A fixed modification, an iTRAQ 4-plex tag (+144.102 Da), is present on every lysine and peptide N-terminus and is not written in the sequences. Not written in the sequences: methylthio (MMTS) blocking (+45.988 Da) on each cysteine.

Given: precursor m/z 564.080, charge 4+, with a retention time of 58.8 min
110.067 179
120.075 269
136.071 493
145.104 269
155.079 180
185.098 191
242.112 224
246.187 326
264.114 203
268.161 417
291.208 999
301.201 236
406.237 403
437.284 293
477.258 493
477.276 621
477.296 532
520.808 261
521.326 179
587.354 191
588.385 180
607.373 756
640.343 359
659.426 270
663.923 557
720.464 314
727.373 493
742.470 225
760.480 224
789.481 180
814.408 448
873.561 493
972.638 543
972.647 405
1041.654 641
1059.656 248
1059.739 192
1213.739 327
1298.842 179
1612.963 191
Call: LKETLVSPGLLSSYADK
Confidence: 99%
Competing matches: n/a
Modified residues: only the fixed ones
Monoisotopic mass: 2252.2993 Da
Matched intensity: 54%
Backbone bonds with an ion: 12 of 16
Observed mass: 2252.291 Da
Fragment assignments:
242.112 int. SPG
406.237 y2
437.284 b5^2
477.276 y3
521.326 b7-H2O^2
607.373 b9^2
640.343 y4
659.426 b3
663.923 b10^2
720.464 b11^2
727.373 y5
742.470 b4-H2O
760.480 b4
814.408 y6
873.561 b5
972.638 b6
1041.654 b7-H2O
1059.656 b7
1213.739 b9

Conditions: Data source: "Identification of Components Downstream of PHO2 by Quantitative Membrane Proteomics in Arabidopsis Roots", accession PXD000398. The sample comes from Arabidopsis thaliana. Recorded for this sample: material: root; fraction: SCX fraction 48. enzyme=trypsin. MS used: TripleTOF 5600.